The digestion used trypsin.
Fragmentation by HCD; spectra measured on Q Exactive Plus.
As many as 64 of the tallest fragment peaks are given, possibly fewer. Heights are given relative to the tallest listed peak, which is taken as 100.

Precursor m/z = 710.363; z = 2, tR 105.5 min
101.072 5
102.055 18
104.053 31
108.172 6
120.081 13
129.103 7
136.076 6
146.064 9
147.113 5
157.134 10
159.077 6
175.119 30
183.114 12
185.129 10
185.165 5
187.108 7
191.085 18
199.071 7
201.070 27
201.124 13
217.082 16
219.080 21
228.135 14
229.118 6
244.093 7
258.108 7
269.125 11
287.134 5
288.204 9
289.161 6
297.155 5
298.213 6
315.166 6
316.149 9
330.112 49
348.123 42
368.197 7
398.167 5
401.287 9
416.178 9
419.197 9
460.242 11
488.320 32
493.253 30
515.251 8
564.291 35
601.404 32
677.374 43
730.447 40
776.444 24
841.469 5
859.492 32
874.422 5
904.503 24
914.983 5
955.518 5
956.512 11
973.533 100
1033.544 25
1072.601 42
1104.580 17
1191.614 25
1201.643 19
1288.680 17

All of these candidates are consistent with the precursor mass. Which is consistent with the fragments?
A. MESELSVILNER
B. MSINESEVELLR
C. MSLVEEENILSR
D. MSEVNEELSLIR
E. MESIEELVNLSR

Candidate D: MSEVNEELSLIR.

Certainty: 0.99
Peak identities: imm E = 102.06, imm M = 104.05, y1 = 175.12, internal LS-H2O = 183.11, a2 = 191.09, internal SE-H2O = 199.07, b2-H2O = 201.07, internal LS = 201.12, internal SE = 217.08, b2 = 219.08, internal EV = 229.12, internal NE = 244.09, y2 = 288.20, internal SEV = 316.15, b3-H2O = 330.11, b3 = 348.12, y3 = 401.29, y4 = 488.32, y5 = 601.40, y6 = 730.45, y7 = 859.49, y8-H2O = 955.52, y8-NH3 = 956.51, y8 = 973.53, y9 = 1072.60, y10 = 1201.64, y11 = 1288.68
Further peaks fit a co-eluting peptide: GAVSAEQVIAGFNR, 2+, precursor 709.88. Ions: b3 = 228.14, y2 = 289.16, b4 = 315.17, y4 = 493.25, b6 = 515.25, y5 = 564.29, y6 = 677.37, y7 = 776.44, y8 = 904.50, y9 = 1033.54, y10 = 1104.58, y11 = 1191.61